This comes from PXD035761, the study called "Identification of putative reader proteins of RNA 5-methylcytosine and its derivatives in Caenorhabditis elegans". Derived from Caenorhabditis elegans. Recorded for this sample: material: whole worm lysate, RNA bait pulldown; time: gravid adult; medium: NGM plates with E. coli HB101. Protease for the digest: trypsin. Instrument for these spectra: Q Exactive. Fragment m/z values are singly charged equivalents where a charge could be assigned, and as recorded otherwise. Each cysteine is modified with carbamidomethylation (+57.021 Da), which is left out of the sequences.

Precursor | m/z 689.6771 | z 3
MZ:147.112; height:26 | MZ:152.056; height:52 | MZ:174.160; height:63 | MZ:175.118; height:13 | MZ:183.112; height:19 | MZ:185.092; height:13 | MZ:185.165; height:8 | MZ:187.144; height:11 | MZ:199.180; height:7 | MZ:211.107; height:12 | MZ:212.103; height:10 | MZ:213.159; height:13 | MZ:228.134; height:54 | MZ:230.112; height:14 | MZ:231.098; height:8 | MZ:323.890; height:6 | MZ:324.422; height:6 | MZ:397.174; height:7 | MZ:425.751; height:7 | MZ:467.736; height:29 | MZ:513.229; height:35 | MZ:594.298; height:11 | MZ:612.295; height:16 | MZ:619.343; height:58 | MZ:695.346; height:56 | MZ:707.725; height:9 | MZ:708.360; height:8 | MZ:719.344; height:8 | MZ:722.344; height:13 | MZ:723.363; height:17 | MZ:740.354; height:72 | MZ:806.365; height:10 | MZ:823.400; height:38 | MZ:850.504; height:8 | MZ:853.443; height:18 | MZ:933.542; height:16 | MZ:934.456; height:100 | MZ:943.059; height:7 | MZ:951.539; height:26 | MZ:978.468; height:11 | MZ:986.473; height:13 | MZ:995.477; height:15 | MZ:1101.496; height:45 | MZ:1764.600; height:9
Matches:
1. PGTQEVQILDYQTQQYR - 99%
Mods: none
Formula: C90H139N25O31
Monoisotopic mass: 2066.0069 Da
Error: +1.3 ppm
Share of listed intensity explained: 40%
Bonds covered: 10 of 16
Source protein: Probable acyl-coenzyme A oxidase acox-1.5 (acox-1.5, P34355)
Location: 326-342
Fragment annotation:
mz,ion
175.118,y1
228.134,a3
513.229,b5
594.298,y4
612.295,b6
695.346,y5
722.344,b7-H2O
740.354,b7
806.365,y6-NH3
823.400,y6
853.443,b8
986.473,y7
1101.496,y8